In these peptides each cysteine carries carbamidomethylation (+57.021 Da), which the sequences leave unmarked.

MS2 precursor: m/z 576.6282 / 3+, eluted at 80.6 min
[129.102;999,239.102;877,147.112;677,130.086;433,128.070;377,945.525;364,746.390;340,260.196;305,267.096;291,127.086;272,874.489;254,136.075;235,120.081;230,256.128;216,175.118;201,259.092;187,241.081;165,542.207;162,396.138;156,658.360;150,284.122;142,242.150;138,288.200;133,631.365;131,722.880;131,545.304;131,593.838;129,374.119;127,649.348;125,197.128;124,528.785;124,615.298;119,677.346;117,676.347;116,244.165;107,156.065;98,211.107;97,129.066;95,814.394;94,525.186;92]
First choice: [Delta:H(2)C(2)]-QEEELQAKDEELLK
Probability correct: 50%
Measured neutral mass: 1726.863 Da
Peaks accounted for: 129.102 is y1-H2O | 147.112 is y1 | 130.086 is y1-NH3 | 945.525 is y8 | 746.390 is y6 | 260.196 is y2 | 267.096 is b2-NH3 | 127.086 is a1 | 874.489 is y7 | 256.128 is a2 | 259.092 is int. EE | 241.081 is int. EE-H2O | 542.207 is b4 | 396.138 is b3-NH3 | 658.360 is y11++ | 284.122 is b2 | 242.150 is int. LQ | 631.365 is y5 | 722.880 is y12++ | 593.838 is y10++ | 374.119 is int. DEE | 649.348 is y11-H2O++ | 528.785 is y9-NH3++ | 525.186 is b4-NH3

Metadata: The sample was obtained from Mus musculus. The sample: material: whole brain lysate immunoprecipitate; treatment: anti-Gαo IP, GDP; dose: 100 µM nucleotide; extract: gel plug in-gel tryptic digest. The proteins underwent trypsin digestion. Spectra from Q Exactive Plus, fragmentation method HCD.